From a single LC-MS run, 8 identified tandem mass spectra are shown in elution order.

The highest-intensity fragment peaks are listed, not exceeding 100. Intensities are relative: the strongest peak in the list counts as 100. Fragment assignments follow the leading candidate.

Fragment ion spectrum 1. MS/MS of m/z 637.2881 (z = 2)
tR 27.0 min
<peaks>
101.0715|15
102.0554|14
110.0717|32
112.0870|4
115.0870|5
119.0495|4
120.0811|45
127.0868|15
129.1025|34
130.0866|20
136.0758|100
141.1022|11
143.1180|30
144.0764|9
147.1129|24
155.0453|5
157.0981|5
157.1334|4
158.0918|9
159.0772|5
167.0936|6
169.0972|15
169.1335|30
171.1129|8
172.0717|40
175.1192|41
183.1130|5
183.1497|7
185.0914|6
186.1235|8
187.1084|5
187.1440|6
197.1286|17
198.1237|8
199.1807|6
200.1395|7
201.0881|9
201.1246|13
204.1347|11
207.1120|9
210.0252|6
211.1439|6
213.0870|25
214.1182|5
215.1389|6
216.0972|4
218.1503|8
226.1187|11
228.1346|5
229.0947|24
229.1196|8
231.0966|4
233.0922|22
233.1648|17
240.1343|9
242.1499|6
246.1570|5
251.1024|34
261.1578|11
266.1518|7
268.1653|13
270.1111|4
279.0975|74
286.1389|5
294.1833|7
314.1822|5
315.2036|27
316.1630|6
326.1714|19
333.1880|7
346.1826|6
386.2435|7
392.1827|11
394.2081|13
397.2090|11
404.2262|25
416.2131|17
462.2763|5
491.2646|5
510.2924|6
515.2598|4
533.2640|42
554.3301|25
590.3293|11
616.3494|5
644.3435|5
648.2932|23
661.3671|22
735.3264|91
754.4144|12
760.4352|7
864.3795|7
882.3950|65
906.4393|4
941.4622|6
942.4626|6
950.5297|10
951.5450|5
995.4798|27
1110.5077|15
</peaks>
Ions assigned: 102.06 = imm E, 112.09 = imm R-NH3, 120.08 = imm F, 136.08 = imm Y, 158.09 = y1-NH3+, 159.08 = int. AS, 175.12 = y1+, 201.09 = int. EA, 201.12 = int. DL-CO, 229.12 = int. DL, 233.16 = int. LF-CO, 246.16 = y2+, 251.10 = a2+, 261.16 = int. LF, 279.10 = b2+, 316.16 = y3-NH3+, 333.19 = y3+, 392.18 = b3+, 404.23 = y4+, 515.26 = y5-H2O+, 533.26 = y5+, 648.29 = y6+, 735.33 = y7+, 864.38 = y8-H2O+, 882.40 = y8+, 995.48 = y9+, 1110.51 = y10+
Putative IDs:
* YDLFSDEASAR	0.99
PTMs: none; Molecular formula: C55H80N14O21; Precursor mass error: -0.5 ppm

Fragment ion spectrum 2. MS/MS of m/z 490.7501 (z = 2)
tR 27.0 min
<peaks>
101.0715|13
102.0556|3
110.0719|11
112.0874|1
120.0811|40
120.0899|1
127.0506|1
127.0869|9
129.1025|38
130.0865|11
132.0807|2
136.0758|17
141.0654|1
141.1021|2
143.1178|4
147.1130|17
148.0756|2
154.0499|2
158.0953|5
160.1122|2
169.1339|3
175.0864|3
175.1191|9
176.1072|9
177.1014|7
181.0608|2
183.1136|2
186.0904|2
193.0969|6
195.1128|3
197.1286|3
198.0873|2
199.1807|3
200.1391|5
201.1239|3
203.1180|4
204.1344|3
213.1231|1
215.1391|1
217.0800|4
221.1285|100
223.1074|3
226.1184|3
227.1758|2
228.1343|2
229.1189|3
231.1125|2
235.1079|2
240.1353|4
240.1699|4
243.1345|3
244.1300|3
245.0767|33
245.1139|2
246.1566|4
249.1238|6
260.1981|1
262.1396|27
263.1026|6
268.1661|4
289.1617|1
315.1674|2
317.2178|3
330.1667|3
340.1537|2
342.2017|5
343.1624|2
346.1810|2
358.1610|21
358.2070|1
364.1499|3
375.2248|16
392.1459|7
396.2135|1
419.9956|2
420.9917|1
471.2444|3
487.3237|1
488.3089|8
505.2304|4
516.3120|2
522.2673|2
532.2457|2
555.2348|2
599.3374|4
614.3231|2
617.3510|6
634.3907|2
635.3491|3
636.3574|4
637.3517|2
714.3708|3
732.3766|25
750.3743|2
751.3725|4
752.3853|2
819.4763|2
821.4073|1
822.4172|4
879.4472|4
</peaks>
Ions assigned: 102.06 = imm E, 120.08 = imm F, 129.10 = y1-H2O+, 130.09 = y1-NH3+, 147.11 = y1+, 199.18 = int. LL-CO, 201.12 = int. LD-CO, 215.14 = int. EL-CO, 217.08 = int. DE-CO, 221.13 = a2+, 227.18 = int. LL, 229.12 = int. LD, 231.11 = b2-H2O+, 235.11 = int. FD-CO, 243.13 = int. EL, 244.13 = y2-H2O+, 245.08 = int. DE, 245.11 = y2-NH3+, 249.12 = b2+, 262.14 = y2+, 263.10 = int. FD, 342.20 = int. LLD, 358.16 = int. DEL, 364.15 = b3+, 375.22 = y3+, 392.15 = int. FDE, 471.24 = int. DELL, 488.31 = y4+, 505.23 = int. FDEL, 599.34 = y5-H2O+, 617.35 = y5+, 714.37 = y6-H2O+, 732.38 = y6+, 879.45 = y7+
Putative IDs:
* TFDELLDK	0.99
PTMs: none; Molecular formula: C44H69N9O16; Precursor mass error: -0.6 ppm

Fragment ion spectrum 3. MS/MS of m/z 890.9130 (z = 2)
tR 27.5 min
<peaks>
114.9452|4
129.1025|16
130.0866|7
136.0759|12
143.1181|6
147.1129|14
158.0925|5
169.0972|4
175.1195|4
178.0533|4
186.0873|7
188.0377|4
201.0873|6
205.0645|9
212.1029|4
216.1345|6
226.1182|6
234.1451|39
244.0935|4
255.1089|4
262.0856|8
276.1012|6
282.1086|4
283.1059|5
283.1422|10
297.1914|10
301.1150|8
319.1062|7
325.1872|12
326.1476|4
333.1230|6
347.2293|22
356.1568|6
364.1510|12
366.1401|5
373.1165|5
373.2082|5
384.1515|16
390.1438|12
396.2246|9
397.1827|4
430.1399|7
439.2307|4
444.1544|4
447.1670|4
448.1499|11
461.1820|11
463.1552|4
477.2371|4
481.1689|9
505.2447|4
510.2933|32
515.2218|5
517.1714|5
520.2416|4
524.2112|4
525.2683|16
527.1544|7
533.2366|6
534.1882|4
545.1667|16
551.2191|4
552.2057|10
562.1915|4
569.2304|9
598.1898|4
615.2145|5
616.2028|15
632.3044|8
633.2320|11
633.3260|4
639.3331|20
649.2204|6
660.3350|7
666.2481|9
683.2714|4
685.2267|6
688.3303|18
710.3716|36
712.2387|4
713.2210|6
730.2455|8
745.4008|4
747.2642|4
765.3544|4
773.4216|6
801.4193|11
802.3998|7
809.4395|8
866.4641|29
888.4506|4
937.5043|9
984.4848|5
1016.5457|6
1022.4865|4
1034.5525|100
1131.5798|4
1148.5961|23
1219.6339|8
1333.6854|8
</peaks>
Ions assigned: 129.10 = y1-H2O+, 130.09 = y1-NH3+, 136.08 = imm Y, 147.11 = y1+, 158.09 = int. NA-CO, 169.10 = int. PA, 186.09 = int. NA, 201.09 = int. AE, 205.06 = int. GM(ox), 212.10 = int. NP, 216.13 = y2-H2O+, 226.12 = int. PAG, 234.15 = y2+, 244.09 = b3+, 262.09 = int. M(ox)N, 276.10 = int. AGM(ox), 283.11 = b4-H2O+, 283.14 = int. ANP, 301.12 = b4+, 319.11 = int. GM(ox)N, 325.19 = int. PAGV, 333.12 = int. M(ox)NA, 347.23 = y3+, 364.15 = int. AEY, 384.15 = b5-CH4SO+, 390.14 = int. AGM(ox)N, 396.22 = int. PAGVA, 397.18 = int. NANP, 430.14 = b5-H2O+, 447.17 = int. M(ox)NAN, 448.15 = b5+, 477.24 = int. AEYL, 510.29 = y4+, 525.27 = int. PAGVAE, 545.17 = b6-NH3+, 562.19 = b6+, 569.23 = b7-CH4SO+, 615.21 = b7-H2O+, 616.20 = b7-NH3+, 633.23 = b7+, 639.33 = y5+, 683.27 = b8-CH4SO+, 710.37 = y6+, 730.25 = b8-NH3+, 809.44 = y7+, 866.46 = y8+, 937.50 = y9+, 1016.55 = y10-H2O+, 1034.55 = y10+, 1131.58 = y11-NH3+, 1148.60 = y11+, 1219.63 = y12+, 1333.69 = y13+
Putative IDs:
* GDAGM(ox)NANPAGVAEYLSK	0.99
PTMs: oxidation on M5; Molecular formula: C74H117N21O28S; Precursor mass error: +0.9 ppm

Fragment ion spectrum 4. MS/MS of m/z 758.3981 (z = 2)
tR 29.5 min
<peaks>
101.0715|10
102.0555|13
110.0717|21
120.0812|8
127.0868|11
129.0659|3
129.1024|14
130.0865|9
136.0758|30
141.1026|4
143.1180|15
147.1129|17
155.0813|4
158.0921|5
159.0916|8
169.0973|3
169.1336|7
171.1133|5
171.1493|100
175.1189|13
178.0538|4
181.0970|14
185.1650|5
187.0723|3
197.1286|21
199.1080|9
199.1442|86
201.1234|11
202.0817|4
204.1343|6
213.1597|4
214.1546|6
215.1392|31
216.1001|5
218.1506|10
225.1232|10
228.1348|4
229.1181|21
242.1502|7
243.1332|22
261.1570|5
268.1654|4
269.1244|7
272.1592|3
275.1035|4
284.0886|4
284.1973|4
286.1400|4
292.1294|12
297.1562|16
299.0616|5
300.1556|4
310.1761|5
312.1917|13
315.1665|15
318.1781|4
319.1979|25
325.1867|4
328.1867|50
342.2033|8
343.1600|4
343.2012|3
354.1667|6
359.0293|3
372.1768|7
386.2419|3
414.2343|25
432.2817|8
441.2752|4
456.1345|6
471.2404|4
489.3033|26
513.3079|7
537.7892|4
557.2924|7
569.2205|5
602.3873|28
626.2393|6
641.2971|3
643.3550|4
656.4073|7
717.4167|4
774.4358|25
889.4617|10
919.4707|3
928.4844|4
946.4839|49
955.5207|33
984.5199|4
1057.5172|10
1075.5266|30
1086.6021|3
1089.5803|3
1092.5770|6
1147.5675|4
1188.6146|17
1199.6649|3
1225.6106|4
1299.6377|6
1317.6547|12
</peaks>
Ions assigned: 102.06 = imm E, 129.10 = y1-H2O+, 130.09 = y1-NH3+, 143.12 = int. LG-CO, 147.11 = y1+, 171.11 = int. LG, 171.15 = a2+, 187.07 = int. EG, 197.13 = int. LT-H2O, 199.14 = b2+, 201.12 = y2-NH3+, 215.14 = int. LT, 218.15 = y2+, 225.12 = int. EL-H2O, 229.12 = int. VE, 243.13 = int. EL, 272.16 = int. GLT, 284.20 = int. LGL, 286.14 = int. GDL, 300.16 = int. LEG, 310.18 = b3-H2O+, 319.20 = y3+, 328.19 = b3+, 342.20 = int. VEL, 343.16 = int. GDLG, 354.17 = int. ELE-H2O, 372.18 = int. ELE, 432.28 = y4+, 441.28 = b4+, 489.30 = y5+, 602.39 = y6+, 717.42 = y7+, 774.44 = y8+, 889.46 = y9+, 946.48 = y10+, 1057.52 = y11-H2O+, 1075.53 = y11+, 1188.61 = y12+, 1299.64 = y13-H2O+, 1317.65 = y13+
Putative IDs:
* VVELEGDGDLGLTAK	0.99
PTMs: none; Molecular formula: C65H110N16O25; Precursor mass error: -0.8 ppm

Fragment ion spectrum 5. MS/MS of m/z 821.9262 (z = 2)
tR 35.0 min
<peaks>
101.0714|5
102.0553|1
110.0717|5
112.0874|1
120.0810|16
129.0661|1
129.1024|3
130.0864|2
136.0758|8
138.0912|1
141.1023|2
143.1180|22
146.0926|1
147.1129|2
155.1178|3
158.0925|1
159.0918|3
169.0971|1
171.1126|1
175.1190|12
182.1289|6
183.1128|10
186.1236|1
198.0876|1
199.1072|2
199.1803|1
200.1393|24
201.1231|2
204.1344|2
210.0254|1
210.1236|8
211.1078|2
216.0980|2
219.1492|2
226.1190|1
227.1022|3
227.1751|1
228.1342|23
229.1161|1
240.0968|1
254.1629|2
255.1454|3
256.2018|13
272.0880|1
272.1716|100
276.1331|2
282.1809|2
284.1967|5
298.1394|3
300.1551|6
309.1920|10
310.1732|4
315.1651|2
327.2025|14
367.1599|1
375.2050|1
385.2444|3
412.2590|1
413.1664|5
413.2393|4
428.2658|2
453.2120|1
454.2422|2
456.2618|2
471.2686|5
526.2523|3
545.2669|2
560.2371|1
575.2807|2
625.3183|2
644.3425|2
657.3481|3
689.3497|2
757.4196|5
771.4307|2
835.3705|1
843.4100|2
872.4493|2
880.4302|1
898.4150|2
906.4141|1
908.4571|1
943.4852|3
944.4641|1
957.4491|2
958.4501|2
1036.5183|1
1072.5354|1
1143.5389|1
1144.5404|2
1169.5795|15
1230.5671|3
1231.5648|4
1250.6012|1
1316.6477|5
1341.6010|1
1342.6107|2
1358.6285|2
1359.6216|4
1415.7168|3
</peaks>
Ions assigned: 101.07 = a1+, 102.06 = imm E, 112.09 = imm R-NH3, 120.08 = imm F, 158.09 = y1-NH3+, 175.12 = y1+, 199.11 = int. PE-CO, 200.14 = a2+, 201.12 = int. DL-CO, 210.12 = b2-H2O+, 211.11 = b2-NH3+, 227.10 = int. PE, 228.13 = b2+, 229.12 = int. DL, 254.16 = y2-H2O+, 255.15 = y2-NH3+, 272.17 = y2+, 298.14 = int. PEA, 300.16 = int. ADL, 309.19 = b3-H2O+, 310.17 = b3-NH3+, 327.20 = b3+, 413.17 = int. PEAD, 456.26 = b4-H2O+, 526.25 = int. PEADL, 545.27 = y5+, 625.32 = int. PEADLV, 644.34 = y6+, 757.42 = y7+, 872.45 = y8+, 943.49 = y9+, 1072.54 = y10+, 1169.58 = y11+, 1316.65 = y12+, 1415.72 = y13+
Putative IDs:
* QVVFPEADLVGTDPR	0.99
PTMs: none; Molecular formula: C73H115N19O24; Precursor mass error: +1.0 ppm

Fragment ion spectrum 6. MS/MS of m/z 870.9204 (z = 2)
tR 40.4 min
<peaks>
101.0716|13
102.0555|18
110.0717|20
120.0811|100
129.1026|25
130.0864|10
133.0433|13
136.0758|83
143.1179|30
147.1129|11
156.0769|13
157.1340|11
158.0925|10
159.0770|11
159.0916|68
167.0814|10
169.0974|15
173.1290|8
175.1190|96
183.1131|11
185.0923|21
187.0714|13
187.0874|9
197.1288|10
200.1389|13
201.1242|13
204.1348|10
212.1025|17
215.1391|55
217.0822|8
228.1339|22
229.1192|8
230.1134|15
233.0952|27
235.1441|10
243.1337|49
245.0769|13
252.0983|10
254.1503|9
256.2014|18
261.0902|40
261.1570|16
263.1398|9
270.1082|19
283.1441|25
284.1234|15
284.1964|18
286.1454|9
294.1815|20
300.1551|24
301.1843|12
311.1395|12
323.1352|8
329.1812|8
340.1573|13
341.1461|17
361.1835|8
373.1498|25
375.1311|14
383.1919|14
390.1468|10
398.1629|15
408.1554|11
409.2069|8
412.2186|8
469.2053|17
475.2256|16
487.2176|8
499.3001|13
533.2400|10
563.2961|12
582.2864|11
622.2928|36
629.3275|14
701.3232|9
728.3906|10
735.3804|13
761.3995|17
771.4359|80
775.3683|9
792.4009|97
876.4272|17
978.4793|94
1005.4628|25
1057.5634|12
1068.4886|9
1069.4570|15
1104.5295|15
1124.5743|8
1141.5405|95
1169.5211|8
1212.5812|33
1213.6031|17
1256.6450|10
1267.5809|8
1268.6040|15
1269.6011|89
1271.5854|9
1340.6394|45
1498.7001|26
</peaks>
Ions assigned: 102.06 = imm E, 120.08 = imm F, 136.08 = imm Y, 158.09 = y1-NH3+, 159.08 = int. GT, 159.09 = imm W, 175.12 = y1+, 187.07 = int. EG, 212.10 = int. GTA-H2O, 215.14 = a2+, 230.11 = int. GTA, 243.13 = b2+, 300.16 = b3+, 361.18 = y3+, 383.19 = b4-H2O+, 475.23 = y4+, 582.29 = b7-H2O+, 622.29 = y5+, 735.38 = y6+, 775.37 = y7-NH3+, 792.40 = y7+, 978.48 = y8+, 1141.54 = y9+, 1212.58 = y10+, 1269.60 = y11+, 1340.64 = y12+, 1498.70 = y14+
Putative IDs:
* LEGTAGAYWGLFNADR	0.99
PTMs: none; Molecular formula: C79H113N21O24; Precursor mass error: -0.3 ppm

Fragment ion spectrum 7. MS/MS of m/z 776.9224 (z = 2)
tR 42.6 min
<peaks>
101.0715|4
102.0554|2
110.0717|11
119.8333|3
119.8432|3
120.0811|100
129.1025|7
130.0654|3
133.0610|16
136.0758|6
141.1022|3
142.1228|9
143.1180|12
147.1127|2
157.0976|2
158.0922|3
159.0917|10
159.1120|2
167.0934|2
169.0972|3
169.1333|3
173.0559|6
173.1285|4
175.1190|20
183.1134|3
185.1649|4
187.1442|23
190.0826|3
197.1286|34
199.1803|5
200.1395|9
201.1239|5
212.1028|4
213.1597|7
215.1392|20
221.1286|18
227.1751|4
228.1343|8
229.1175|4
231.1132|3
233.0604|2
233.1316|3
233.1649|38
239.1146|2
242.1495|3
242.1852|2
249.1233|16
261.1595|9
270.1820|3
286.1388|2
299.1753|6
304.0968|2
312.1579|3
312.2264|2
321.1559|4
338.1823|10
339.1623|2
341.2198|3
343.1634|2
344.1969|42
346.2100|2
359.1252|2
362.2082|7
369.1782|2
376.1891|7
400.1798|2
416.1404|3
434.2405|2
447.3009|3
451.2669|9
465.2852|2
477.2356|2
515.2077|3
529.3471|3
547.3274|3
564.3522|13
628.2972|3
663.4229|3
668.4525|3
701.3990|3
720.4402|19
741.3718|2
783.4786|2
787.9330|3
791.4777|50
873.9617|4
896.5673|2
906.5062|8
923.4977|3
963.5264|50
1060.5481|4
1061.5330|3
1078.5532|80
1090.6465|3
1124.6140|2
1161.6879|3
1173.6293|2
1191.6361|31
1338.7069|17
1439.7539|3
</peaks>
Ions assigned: 120.08 = imm F, 129.10 = int. GV-CO, 136.08 = imm Y, 157.10 = int. GV, 158.09 = y1-NH3+, 173.06 = int. DG, 175.12 = y1+, 185.16 = int. VL-CO, 187.14 = a2+, 197.13 = b2-H2O+, 199.18 = int. LL-CO, 201.12 = int. ID-CO, 213.16 = int. VL, 215.14 = b2+, 221.13 = int. TF-CO, 227.18 = int. LL, 228.13 = int. AGV, 229.12 = int. ID, 231.11 = int. TF-H2O, 233.16 = int. FI-CO, 249.12 = int. TF, 261.16 = int. FI, 270.18 = int. GVL, 286.14 = int. IDG, 321.16 = y2-NH3+, 338.18 = y2+, 341.22 = int. AGVL, 343.16 = int. DAGV, 344.20 = b3-H2O+, 362.21 = b3+, 376.19 = int. FID, 434.24 = y3-NH3+, 451.27 = y3+, 477.24 = int. TFID, 547.33 = y4-NH3+, 564.35 = y4+, 663.42 = y5+, 720.44 = y6+, 791.48 = y7+, 906.51 = y8+, 963.53 = y9+, 1060.55 = y10-H2O+, 1061.53 = y10-NH3+, 1078.55 = y10+, 1173.63 = y11-H2O+, 1191.64 = y11+, 1338.71 = y12+, 1439.75 = y13+
Putative IDs:
* ITFIDGDAGVLLYR	0.99
PTMs: none; Molecular formula: C72H113N17O21; Precursor mass error: +0.4 ppm

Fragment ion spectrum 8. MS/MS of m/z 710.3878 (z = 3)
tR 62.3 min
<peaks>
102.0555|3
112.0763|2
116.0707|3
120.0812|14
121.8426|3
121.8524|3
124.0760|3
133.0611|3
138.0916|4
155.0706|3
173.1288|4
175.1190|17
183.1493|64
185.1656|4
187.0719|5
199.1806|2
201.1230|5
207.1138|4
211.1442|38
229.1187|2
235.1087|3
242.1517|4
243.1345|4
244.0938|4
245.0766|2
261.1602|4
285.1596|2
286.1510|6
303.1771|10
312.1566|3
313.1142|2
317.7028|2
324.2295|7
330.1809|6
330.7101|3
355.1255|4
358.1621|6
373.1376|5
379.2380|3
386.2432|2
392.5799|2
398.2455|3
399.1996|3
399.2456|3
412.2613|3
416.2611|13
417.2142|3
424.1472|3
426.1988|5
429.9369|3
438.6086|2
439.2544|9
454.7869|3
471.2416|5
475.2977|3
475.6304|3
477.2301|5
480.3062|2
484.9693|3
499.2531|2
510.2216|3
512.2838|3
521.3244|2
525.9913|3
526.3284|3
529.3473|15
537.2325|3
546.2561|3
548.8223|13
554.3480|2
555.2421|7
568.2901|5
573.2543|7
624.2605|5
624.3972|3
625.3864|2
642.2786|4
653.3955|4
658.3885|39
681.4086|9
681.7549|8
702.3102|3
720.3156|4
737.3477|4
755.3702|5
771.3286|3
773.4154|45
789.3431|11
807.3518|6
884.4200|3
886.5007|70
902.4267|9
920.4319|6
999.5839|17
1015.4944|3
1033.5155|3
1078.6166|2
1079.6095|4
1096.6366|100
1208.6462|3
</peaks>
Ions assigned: 102.06 = imm E, 120.08 = imm F, 173.13 = int. SL-CO, 175.12 = y1+, 183.15 = int. IP-CO, 187.07 = int. EG, 201.12 = int. SL, 207.11 = a2+, 211.14 = int. IP, 229.12 = int. LD, 235.11 = b2+, 242.15 = int. IQ, 243.13 = int. LE, 244.09 = int. EGG, 245.08 = int. DE, 286.15 = y2-NH3+, 303.18 = y2+, 324.23 = int. LIP, 330.18 = b3-H2O+, 358.16 = int. LDE, 373.14 = int. EGGE, 416.26 = y3+, 439.25 = int. PILD, 471.24 = int. ILDE, 477.23 = b4+, 529.35 = y4+, 548.82 = y9++, 653.40 = y11-NH3++, 658.39 = y5+, 702.31 = b7-H2O+, 720.32 = b7+, 773.42 = y6+, 789.34 = b8-H2O+, 807.35 = b8+, 886.50 = y7+, 902.43 = b9-H2O+, 920.43 = b9+, 999.58 = y8+, 1033.52 = b10+, 1078.62 = y9-H2O+, 1079.61 = y9-NH3+, 1096.64 = y9+
Putative IDs:
* FSLEGGESLIPILDELIQR	0.99
PTMs: none; Molecular formula: C96H157N23O31; Precursor mass error: -0.0 ppm

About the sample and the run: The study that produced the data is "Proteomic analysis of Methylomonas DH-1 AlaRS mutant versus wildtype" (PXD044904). The sample originates from Methylomonas sp. Cell lysate proteins (100 µg) in TEAB reduced with DTT, alkylated with IAA, trypsin-digested, desalted on Oasis HLB; nanoLC on PepMap C18 50 cm, 130 min gradient; Q Exactive Plus positive mode, data-dependent top 12. The sample: strain: DH-1; material: cells; medium: nitrate mineral salts medium with 20% methane. Proteolysis: trypsin. Instrument: Q Exactive Plus; fragmentation: HCD.